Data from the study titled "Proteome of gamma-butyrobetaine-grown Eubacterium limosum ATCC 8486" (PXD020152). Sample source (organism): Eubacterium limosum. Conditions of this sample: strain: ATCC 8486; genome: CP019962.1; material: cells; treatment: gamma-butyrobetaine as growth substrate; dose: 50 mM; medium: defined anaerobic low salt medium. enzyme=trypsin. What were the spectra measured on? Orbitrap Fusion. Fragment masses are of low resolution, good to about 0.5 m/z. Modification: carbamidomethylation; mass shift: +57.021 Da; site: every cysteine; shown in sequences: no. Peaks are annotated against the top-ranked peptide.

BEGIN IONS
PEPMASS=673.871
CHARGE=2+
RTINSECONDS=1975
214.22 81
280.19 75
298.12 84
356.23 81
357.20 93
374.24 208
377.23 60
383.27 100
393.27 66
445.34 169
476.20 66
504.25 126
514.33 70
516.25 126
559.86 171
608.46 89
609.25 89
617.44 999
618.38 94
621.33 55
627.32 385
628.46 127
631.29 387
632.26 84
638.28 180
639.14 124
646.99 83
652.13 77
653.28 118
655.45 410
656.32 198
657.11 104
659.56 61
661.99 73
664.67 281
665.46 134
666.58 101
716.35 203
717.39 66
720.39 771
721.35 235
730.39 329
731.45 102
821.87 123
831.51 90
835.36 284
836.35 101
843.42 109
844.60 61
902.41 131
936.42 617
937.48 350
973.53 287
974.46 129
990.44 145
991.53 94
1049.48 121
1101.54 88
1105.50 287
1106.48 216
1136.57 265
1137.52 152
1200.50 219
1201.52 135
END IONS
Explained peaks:
y3	377.23
y4	476.20
y6	720.39
y7	835.36
y8	936.42
y9	1049.48
y10	1136.57
y11^2	617.44
b3	298.12
b6	627.32
b3-H2O	280.19
b4-H2O	393.27
a4	383.27
a8	843.42
b6 13C	628.46
y6 13C	721.35
y7 13C	836.35
y8 13C	937.48
y10 13C	1137.52
ID: LPSITDPFVTTR
Estimated confidence: high, 99%
Modified residues: none
Order taken from the database: P7-F8, T10-R12